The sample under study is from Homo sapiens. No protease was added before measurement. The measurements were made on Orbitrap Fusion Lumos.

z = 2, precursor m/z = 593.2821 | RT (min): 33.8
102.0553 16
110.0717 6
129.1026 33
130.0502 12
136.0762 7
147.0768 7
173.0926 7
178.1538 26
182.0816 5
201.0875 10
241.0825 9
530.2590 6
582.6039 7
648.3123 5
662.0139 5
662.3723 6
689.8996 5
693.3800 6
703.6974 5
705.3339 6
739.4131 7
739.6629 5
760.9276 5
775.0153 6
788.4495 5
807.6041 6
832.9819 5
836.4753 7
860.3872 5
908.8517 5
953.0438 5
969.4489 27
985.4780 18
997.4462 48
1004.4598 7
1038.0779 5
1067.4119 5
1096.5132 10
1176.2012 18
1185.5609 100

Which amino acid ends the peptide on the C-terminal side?
It is alanine (A).

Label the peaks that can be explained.
y7 = 739.4131; y9 +MD = 985.4780; b2 +AE = 201.0875; b8 = 860.3872; b9 +H = 997.4462; b10 +V = 1096.5132; a2 = 173.0926; a9 = 969.4489; parent = 1185.5609; immonium E = 102.0553; immonium H = 110.0717

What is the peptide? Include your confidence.
AEMDKVEGHVA, secure

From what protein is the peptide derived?
Multidrug resistance-associated protein 1 (ABCC1, P33527), residues 693 to 703.

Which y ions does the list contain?
y7 and y9.

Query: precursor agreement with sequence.
A theoretical m/z of 593.2821 puts the error at +0.1 ppm.

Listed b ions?
b2, b8, b9 and b10.